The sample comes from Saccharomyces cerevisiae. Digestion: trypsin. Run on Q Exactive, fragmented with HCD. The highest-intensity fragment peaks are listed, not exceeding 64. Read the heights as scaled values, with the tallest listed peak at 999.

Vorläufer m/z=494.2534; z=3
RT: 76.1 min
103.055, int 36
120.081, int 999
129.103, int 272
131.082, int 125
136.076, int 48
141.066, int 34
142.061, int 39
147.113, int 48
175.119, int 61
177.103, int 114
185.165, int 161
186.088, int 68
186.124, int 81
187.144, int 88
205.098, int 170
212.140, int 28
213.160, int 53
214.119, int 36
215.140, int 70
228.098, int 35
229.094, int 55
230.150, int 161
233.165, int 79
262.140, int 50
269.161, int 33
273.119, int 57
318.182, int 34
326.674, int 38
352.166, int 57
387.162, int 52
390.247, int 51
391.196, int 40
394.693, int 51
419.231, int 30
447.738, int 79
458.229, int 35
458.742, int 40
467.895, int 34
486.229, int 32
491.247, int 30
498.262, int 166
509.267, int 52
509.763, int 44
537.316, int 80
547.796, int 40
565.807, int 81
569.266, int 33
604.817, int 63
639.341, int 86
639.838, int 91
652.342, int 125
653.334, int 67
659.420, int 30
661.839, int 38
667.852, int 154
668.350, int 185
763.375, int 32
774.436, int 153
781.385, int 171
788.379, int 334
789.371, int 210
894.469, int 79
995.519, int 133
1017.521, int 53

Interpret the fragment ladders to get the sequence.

The precursor has m/z 494.2534 and charge 3+, which gives a neutral mass of 1479.738 Da.

y series (read from the C-terminus; start 19.018, water plus a proton):
y1 175.119: +156.101 = R
y3 390.247: +215.128 = perhaps K + S (order unknown)
y4 537.316: +147.069 = F
y5 652.342: +115.026 = D
y6 781.385: +129.043 = E
y7 894.469: +113.084 = L/I
y8 995.519: +101.050 = T
The whole peptide (MH+) lies 485.23 above the last y ion, matching a gap of unknown composition

Beginning at a proton (1.007), read the b ions from the N-terminus:
b ion 273.119: +272.112 = a gap of unknown composition
b ion 387.162: +114.043 = N
b ion 486.229: +99.067 = V

So far the sequence reads [gap 272.112]NVTLEDF[gap 215.128]R, with masses in place of the unread parts. Leu and Ile weigh the same, so both are written L.

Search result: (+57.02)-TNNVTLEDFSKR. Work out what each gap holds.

- (+57.02)-TN: calculated 272.112, observed 272.112
- SK: calculated 215.127, observed 215.128
The whole peptide comes to 1479.732 Da, against 1479.738 measured.

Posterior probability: 85%
Labelled peaks:
120.081	imm(F)
131.082	a1
175.119	y1
186.124	internal NV-CO
187.144	internal TL-CO
214.119	internal NV
215.140	internal TL
229.094	internal NN
269.161	y4++
273.119	b2
326.674	y5++
387.162	b3
390.247	y3
391.196	y6++
447.738	y7++
486.229	b4
498.262	y8++
537.316	y4
547.796	y9++
569.266	b5-H2O
604.817	y10++
652.342	y5
661.839	y11++
763.375	y6-H2O
781.385	y6
894.469	y7
995.519	y8